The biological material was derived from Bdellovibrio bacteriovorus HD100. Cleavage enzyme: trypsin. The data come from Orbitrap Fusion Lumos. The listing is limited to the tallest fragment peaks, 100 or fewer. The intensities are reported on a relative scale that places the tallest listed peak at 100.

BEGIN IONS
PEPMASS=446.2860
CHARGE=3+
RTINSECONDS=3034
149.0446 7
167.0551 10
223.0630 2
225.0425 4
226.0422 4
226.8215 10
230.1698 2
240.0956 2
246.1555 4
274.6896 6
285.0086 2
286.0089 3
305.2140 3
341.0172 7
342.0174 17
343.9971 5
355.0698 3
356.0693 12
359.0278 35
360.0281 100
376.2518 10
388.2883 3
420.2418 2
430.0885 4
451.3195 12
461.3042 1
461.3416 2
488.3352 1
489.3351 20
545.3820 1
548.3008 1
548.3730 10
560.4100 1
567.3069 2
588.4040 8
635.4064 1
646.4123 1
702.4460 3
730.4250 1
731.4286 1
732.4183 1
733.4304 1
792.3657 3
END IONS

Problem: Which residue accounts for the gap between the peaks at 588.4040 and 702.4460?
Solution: Observed difference: 114.0420. Matching residue: asparagine (N). Residue mass: 114.0429.

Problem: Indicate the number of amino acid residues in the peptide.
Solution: It has 7 residues.

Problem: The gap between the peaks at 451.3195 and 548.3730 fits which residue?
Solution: The gap is 97.0535, which matches proline (P), residue mass 97.0528.

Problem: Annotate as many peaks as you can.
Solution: 451.3195 y1, 548.3730 y2, 274.6896 y2++, 635.4064 y3, 376.2518 b1, 489.3351 b2, 588.4040 b3, 702.4460 b4, 732.4183 y4-NH3, 461.3416 a2, 560.4100 a3, 305.2140 whole tag

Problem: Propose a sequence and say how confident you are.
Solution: [TMTpro]-ALVNSPK[TMTpro] (99%)

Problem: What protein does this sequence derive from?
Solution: ABC-type nitrate transporter, ATP-binding protein (nrtC, Q6MLI7), residues 164 to 170.

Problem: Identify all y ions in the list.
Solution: y1, y2 and y3.